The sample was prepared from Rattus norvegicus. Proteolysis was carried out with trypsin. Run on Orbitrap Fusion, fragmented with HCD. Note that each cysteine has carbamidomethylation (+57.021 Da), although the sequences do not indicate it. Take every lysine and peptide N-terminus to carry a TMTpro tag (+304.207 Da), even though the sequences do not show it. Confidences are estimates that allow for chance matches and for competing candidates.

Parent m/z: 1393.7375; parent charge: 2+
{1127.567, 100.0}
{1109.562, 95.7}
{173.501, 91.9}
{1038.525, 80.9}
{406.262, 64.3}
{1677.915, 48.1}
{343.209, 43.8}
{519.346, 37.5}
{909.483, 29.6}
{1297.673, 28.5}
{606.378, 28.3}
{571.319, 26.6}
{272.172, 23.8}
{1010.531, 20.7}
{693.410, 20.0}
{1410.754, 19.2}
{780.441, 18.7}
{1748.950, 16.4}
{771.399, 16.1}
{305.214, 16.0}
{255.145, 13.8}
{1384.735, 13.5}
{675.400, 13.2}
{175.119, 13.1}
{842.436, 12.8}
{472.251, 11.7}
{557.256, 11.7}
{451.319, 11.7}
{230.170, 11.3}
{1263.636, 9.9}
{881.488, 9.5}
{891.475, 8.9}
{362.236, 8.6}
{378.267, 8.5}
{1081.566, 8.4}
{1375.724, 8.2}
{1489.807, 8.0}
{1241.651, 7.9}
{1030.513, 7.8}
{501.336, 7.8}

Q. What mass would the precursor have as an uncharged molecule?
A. Neutral mass = 2 × (m/z − 1.00728) = 2785.460 Da.

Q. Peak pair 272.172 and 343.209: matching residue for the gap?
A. The match is alanine (A): gap 71.037, residue mass 71.037.

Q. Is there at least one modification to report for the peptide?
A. No modifications to list.

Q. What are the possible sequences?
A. TLSSSEEAPGLLGLPSTAAEVEAPR (high, 99%)

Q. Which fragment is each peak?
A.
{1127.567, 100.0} y11
{1109.562, 95.7} b8
{173.501, 91.9} none
{1038.525, 80.9} b7
{406.262, 64.3} b1
{1677.915, 48.1} y17
{343.209, 43.8} y3
{519.346, 37.5} b2
{909.483, 29.6} b6
{1297.673, 28.5} y13
{606.378, 28.3} b3
{571.319, 26.6} y5
{272.172, 23.8} y2
{1010.531, 20.7} a7
{693.410, 20.0} b4
{1410.754, 19.2} y14
{780.441, 18.7} b5
{1748.950, 16.4} y18
{771.399, 16.1} y7
{305.214, 16.0} whole tag
{255.145, 13.8} y2-NH3
{1384.735, 13.5} parent-H2O++
{675.400, 13.2} b4-H2O
{175.119, 13.1} y1
{842.436, 12.8} y8
{472.251, 11.7} y4
{557.256, 11.7} internal PSTAAE
{451.319, 11.7} none
{230.170, 11.3} none
{1263.636, 9.9} b10
{881.488, 9.5} a6
{891.475, 8.9} b6-H2O
{362.236, 8.6} none
{378.267, 8.5} a1
{1081.566, 8.4} a8
{1375.724, 8.2} none
{1489.807, 8.0} b12
{1241.651, 7.9} none
{1030.513, 7.8} y10
{501.336, 7.8} b2-H2O

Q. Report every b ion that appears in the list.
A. b1, b2, b3, b4, b5, b6, b7, b8, b10 and b12.